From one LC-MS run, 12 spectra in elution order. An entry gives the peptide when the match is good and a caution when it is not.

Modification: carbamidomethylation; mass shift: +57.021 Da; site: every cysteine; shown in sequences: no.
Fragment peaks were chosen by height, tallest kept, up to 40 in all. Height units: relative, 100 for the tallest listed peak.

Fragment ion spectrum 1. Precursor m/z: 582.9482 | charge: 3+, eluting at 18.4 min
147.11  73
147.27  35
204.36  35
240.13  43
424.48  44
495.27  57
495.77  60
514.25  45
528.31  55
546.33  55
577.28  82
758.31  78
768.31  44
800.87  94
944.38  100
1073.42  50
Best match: RPMEEDGEEKSPSKK 0.90
Mass error: -1.5 ppm
Organism: Homo sapiens
Neutral mass: 1745.823 Da
Stretches of unproven order: R1-E4, E5-D6, G7-E8, S11-K14
Peak assignments:
147.11  73 = y(1)
147.27  35 = ?
204.36  35 = ?
240.13  43 = ?
424.48  44 = ?
495.27  57 = y(9)++
495.77  60 = y(9)++ M+1
514.25  45 = b(4)
528.31  55 = y(5)-H2O
546.33  55 = y(5)
577.28  82 = prec-NH3+++
758.31  78 = b(6)
768.31  44 = ?
800.87  94 = b(14)++
944.38  100 = b(8)
1073.42  50 = b(9)

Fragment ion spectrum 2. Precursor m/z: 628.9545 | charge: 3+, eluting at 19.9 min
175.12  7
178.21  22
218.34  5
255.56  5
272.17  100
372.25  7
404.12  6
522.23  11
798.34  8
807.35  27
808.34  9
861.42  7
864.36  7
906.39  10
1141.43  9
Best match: KALCPDHDSDSSGKDPR 0.60
Neutral mass: 1883.842 Da
Peak assignments:
175.12  7 = y(1)
178.21  22 = ?
218.34  5 = ?
255.56  5 = ?
272.17  100 = y(2)
372.25  7 = ?
404.12  6 = ?
522.23  11 = ?
798.34  8 = b(15)-H2O++
807.35  27 = b(15)++
808.34  9 = ?
861.42  7 = y(8)
864.36  7 = ?
906.39  10 = ?
1141.43  9 = ?

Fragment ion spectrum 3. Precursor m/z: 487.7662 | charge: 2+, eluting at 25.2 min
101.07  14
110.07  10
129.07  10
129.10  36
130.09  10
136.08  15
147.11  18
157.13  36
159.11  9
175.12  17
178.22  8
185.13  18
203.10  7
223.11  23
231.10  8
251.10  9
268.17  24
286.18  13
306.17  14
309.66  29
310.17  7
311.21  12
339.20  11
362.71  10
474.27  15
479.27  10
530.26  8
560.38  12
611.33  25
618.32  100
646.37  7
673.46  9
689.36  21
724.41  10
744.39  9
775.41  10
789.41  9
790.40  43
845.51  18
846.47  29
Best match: ALTAPSTSAR 0.90
Mass error: -1.4 ppm
Organism: Homo sapiens
Neutral mass: 973.518 Da
Stretches of unproven order: A1-L2, P5-A9
Peak assignments:
101.07  14 = ?
110.07  10 = ?
129.07  10 = ?
129.10  36 = ?
130.09  10 = ?
136.08  15 = ?
147.11  18 = ?
157.13  36 = a(2)
159.11  9 = ?
175.12  17 = y(1)
178.22  8 = ?
185.13  18 = b(2)
203.10  7 = ?
223.11  23 = ?
231.10  8 = ?
251.10  9 = ?
268.17  24 = b(3)-H2O
286.18  13 = b(3)
306.17  14 = ?
309.66  29 = y(6)++
310.17  7 = ?
311.21  12 = ?
339.20  11 = b(4)-H2O
362.71  10 = ?
474.27  15 = ?
479.27  10 = ?
530.26  8 = ?
560.38  12 = ?
611.33  25 = ?
618.32  100 = y(6)
646.37  7 = ?
673.46  9 = ?
689.36  21 = y(7)
724.41  10 = ?
744.39  9 = ?
775.41  10 = ?
789.41  9 = ?
790.40  43 = y(8)
845.51  18 = ?
846.47  29 = ?

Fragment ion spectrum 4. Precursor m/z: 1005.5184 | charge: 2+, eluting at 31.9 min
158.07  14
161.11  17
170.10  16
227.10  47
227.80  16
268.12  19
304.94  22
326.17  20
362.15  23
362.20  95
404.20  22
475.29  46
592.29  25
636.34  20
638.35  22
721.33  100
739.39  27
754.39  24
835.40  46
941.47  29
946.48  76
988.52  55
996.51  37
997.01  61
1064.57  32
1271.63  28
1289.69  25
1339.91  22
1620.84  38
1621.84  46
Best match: RASYNEPKPEVTYISQK 0.90
Mass error: +0.2 ppm
Organism: Homo sapiens
Neutral mass: 2009.022 Da
Stretches of unproven order: R1-N5, P7-K8, P9-V11, S15-K17
Peak assignments:
158.07  14 = ?
161.11  17 = ?
170.10  16 = ?
227.10  47 = internal-EP
227.80  16 = ?
268.12  19 = ?
304.94  22 = ?
326.17  20 = internal-PEV
362.15  23 = ?
362.20  95 = y(3)
404.20  22 = ?
475.29  46 = y(4)
592.29  25 = b(5)
636.34  20 = ?
638.35  22 = y(5)
721.33  100 = b(6)
739.39  27 = y(6)
754.39  24 = ?
835.40  46 = ?
941.47  29 = ?
946.48  76 = b(8)
988.52  55 = ?
996.51  37 = prec-H2O++
997.01  61 = prec-NH3++
1064.57  32 = y(9)
1271.63  28 = b(11)
1289.69  25 = y(11)
1339.91  22 = ?
1620.84  38 = ?
1621.84  46 = ?

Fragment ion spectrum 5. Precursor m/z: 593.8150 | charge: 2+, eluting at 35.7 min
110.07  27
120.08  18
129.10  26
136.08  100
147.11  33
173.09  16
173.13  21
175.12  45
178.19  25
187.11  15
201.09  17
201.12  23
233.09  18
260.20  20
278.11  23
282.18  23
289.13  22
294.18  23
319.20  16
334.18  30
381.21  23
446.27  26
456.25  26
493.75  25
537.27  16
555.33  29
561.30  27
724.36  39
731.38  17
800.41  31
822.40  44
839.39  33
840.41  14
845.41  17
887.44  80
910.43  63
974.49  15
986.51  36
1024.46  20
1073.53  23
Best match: LSVSNMVHTAK 0.99
Mass error: -1.8 ppm
Organism: Homo sapiens
Neutral mass: 1185.615 Da
Stretches of unproven order: N5-M6, T9-A10
Peak assignments:
110.07  27 = imm. H
120.08  18 = ?
129.10  26 = y(1)-H2O
136.08  100 = ?
147.11  33 = y(1)
173.09  16 = ?
173.13  21 = a(2)
175.12  45 = ?
178.19  25 = ?
187.11  15 = ?
201.09  17 = ?
201.12  23 = b(2)
233.09  18 = ?
260.20  20 = ?
278.11  23 = ?
282.18  23 = b(3)-H2O
289.13  22 = ?
294.18  23 = ?
319.20  16 = y(3)
334.18  30 = ?
381.21  23 = ?
446.27  26 = ?
456.25  26 = y(4)
493.75  25 = y(9)++
537.27  16 = y(10)++
555.33  29 = y(5)
561.30  27 = ?
724.36  39 = ?
731.38  17 = b(7)
800.41  31 = y(7)
822.40  44 = ?
839.39  33 = ?
840.41  14 = ?
845.41  17 = ?
887.44  80 = y(8)
910.43  63 = ?
974.49  15 = ?
986.51  36 = y(9)
1024.46  20 = ?
1073.53  23 = y(10)
Looks chimeric with: YNADYDLSAR/2 at m/z 594.27, with 175.12: y(1); 278.11: b(2); 446.27: y(4); 561.30: y(5); 724.36: y(6); 839.39: y(7); 910.43: y(8); 1024.46: y(9)

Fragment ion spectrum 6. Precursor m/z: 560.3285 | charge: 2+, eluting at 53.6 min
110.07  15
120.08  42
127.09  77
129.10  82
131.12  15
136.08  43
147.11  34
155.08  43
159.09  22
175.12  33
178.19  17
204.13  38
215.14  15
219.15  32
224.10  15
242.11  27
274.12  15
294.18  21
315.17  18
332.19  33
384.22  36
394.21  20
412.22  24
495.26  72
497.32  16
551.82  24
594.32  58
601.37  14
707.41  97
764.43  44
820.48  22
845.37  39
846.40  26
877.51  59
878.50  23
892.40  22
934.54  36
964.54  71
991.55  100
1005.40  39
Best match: KGGLYAELIR 0.99
Mass error: -2.1 ppm
Organism: Homo sapiens
Neutral mass: 1118.642 Da
Stretches of unproven order: A6-I9
Peak assignments:
110.07  15 = ?
120.08  42 = ?
127.09  77 = ?
129.10  82 = ?
131.12  15 = ?
136.08  43 = imm. Y
147.11  34 = ?
155.08  43 = ?
159.09  22 = ?
175.12  33 = y(1)
178.19  17 = ?
204.13  38 = ?
215.14  15 = ?
219.15  32 = ?
224.10  15 = ?
242.11  27 = ?
274.12  15 = ?
294.18  21 = ?
315.17  18 = ?
332.19  33 = ?
384.22  36 = ?
394.21  20 = ?
412.22  24 = ?
495.26  72 = ?
497.32  16 = ?
551.82  24 = prec-NH3++
594.32  58 = ?
601.37  14 = y(5)
707.41  97 = ?
764.43  44 = y(6)
820.48  22 = ?
845.37  39 = ?
846.40  26 = ?
877.51  59 = y(7)
878.50  23 = ?
892.40  22 = ?
934.54  36 = y(8)
964.54  71 = ?
991.55  100 = y(9)
1005.40  39 = ?
Looks chimeric with: GPSGLLVYQGK/2 at m/z 559.81, with 147.11: y(1); 155.08: b(2); 204.13: y(2); 242.11: b(3); 332.19: y(3); 412.22: b(5); 495.26: y(4); 594.32: y(5); 707.41: y(6); 964.54: y(9)

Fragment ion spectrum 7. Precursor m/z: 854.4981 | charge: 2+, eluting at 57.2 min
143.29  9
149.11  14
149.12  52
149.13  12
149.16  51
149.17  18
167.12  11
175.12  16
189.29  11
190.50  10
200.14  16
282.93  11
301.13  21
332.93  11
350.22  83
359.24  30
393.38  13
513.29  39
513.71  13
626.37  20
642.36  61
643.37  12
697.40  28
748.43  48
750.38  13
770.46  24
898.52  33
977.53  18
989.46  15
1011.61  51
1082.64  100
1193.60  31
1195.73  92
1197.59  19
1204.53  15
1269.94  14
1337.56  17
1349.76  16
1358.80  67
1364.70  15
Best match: VLHYLAIQKPADLAR 0.99
Mass error: -0.9 ppm
Organism: Homo sapiens
Neutral mass: 1706.982 Da
Stretches of unproven order: V1-L2, P10-D12, L13-A14
Peak assignments:
143.29  9 = ?
149.11  14 = ?
149.12  52 = ?
149.13  12 = ?
149.16  51 = ?
149.17  18 = ?
167.12  11 = ?
175.12  16 = y(1)
189.29  11 = ?
190.50  10 = ?
200.14  16 = ?
282.93  11 = ?
301.13  21 = internal-HY
332.93  11 = ?
350.22  83 = b(3)
359.24  30 = y(3)
393.38  13 = ?
513.29  39 = b(4)
513.71  13 = ?
626.37  20 = b(5)
642.36  61 = y(6)
643.37  12 = ?
697.40  28 = b(6)
748.43  48 = y(13)++
750.38  13 = ?
770.46  24 = y(7)
898.52  33 = y(8)
977.53  18 = ?
989.46  15 = ?
1011.61  51 = y(9)
1082.64  100 = y(10)
1193.60  31 = ?
1195.73  92 = y(11)
1197.59  19 = ?
1204.53  15 = ?
1269.94  14 = ?
1337.56  17 = ?
1349.76  16 = b(12)
1358.80  67 = y(12)
1364.70  15 = ?

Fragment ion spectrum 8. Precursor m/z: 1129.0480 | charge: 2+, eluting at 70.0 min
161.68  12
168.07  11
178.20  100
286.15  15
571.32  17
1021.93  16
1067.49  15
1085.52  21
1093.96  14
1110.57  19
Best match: VWIMQNETGISHDAIAQESK 0.60
Neutral mass: 2256.081 Da
Peak assignments:
161.68  12 = ?
168.07  11 = ?
178.20  100 = ?
286.15  15 = b(2)
571.32  17 = ?
1021.93  16 = ?
1067.49  15 = ?
1085.52  21 = y(10)
1093.96  14 = ?
1110.57  19 = ?

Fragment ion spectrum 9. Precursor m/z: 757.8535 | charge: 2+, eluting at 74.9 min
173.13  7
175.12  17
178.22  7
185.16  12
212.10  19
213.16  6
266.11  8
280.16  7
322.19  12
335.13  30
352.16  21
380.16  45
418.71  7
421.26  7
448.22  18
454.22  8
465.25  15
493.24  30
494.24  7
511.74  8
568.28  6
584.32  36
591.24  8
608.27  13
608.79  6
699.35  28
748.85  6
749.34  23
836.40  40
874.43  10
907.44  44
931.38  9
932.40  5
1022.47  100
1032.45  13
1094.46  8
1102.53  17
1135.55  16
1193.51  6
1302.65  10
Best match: (pyro)-QGPNIDAHDYVFR 0.99
Mass error: -1.7 ppm
Organism: Homo sapiens
Neutral mass: 1513.692 Da
Stretches of unproven order: Q1-P3
Peak assignments:
173.13  7 = ?
175.12  17 = y(1)
178.22  7 = ?
185.16  12 = ?
212.10  19 = internal-PN
213.16  6 = ?
266.11  8 = b(3)
280.16  7 = ?
322.19  12 = y(2)
335.13  30 = ?
352.16  21 = a(4)
380.16  45 = b(4)
418.71  7 = y(6)++
421.26  7 = y(3)
448.22  18 = ?
454.22  8 = y(7)++
465.25  15 = a(5)
493.24  30 = b(5)
494.24  7 = ?
511.74  8 = y(8)++
568.28  6 = y(9)++
584.32  36 = y(4)
591.24  8 = b(6)-NH3
608.27  13 = b(6)
608.79  6 = ?
699.35  28 = y(5)
748.85  6 = prec-H2O++
749.34  23 = prec-NH3++
836.40  40 = y(6)
874.43  10 = ?
907.44  44 = y(7)
931.38  9 = b(9)
932.40  5 = ?
1022.47  100 = y(8)
1032.45  13 = ?
1094.46  8 = b(10)
1102.53  17 = ?
1135.55  16 = y(9)
1193.51  6 = b(11)
1302.65  10 = ?

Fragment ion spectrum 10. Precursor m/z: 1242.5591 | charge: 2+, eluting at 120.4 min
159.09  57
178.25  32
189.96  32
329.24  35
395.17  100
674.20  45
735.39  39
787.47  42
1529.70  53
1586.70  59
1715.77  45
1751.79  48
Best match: EPWVEQEGPQYWEWTTGYAK 0.60
Neutral mass: 2483.104 Da
Peak assignments:
159.09  57 = imm. W
178.25  32 = ?
189.96  32 = ?
329.24  35 = ?
395.17  100 = b(3)-H2O
674.20  45 = ?
735.39  39 = ?
787.47  42 = ?
1529.70  53 = b(12)
1586.70  59 = y(13)
1715.77  45 = y(14)
1751.79  48 = ?

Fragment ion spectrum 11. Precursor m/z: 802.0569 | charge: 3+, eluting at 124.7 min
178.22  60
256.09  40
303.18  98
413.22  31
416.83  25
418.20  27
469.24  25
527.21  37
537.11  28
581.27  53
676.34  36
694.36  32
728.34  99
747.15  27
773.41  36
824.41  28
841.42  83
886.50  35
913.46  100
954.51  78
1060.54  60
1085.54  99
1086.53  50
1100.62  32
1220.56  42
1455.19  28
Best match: QAPTAPGAPGEDQVMLIFYDQR 0.90
Mass error: -1.7 ppm
Organism: Homo sapiens
Neutral mass: 2403.149 Da
Stretches of unproven order: Q1-A5, P6-A8, P9-Q13, Q21-R22
Peak assignments:
178.22  60 = ?
256.09  40 = ?
303.18  98 = y(2)
413.22  31 = ?
416.83  25 = ?
418.20  27 = y(3)
469.24  25 = b(5)
527.21  37 = internal-PGEDQ
537.11  28 = ?
581.27  53 = y(4)
676.34  36 = b(8)-H2O
694.36  32 = b(8)
728.34  99 = y(5)
747.15  27 = ?
773.41  36 = b(9)-H2O
824.41  28 = y(6)-NH3
841.42  83 = y(6)
886.50  35 = ?
913.46  100 = ?
954.51  78 = y(7)
1060.54  60 = ?
1085.54  99 = y(8)
1086.53  50 = ?
1100.62  32 = ?
1220.56  42 = b(13)
1455.19  28 = ?

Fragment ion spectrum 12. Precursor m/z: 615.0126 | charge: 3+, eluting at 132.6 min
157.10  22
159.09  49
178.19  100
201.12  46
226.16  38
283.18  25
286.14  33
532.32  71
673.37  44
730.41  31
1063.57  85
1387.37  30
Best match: GVEVLGPKPTFWPLFR 0.90
Mass error: -1.8 ppm
Organism: Homo sapiens
Neutral mass: 1842.016 Da
Stretches of unproven order: G1-V2, V4-L5, G6-K8, P9-W12, P13-R16
Peak assignments:
157.10  22 = b(2)
159.09  49 = imm. W
178.19  100 = ?
201.12  46 = ?
226.16  38 = internal-PK
283.18  25 = internal-GPK
286.14  33 = b(3)
532.32  71 = y(4)
673.37  44 = y(11)++
730.41  31 = ?
1063.57  85 = y(8)
1387.37  30 = ?

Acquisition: The sample originates from Homo sapiens. Recorded for this sample: material: retinal pigment epithelium, organelle-enriched fraction; clinical group: early AMD (Minnesota Grading System stage 2). Digestion protease: trypsin. Data acquired on Orbitrap Fusion Lumos.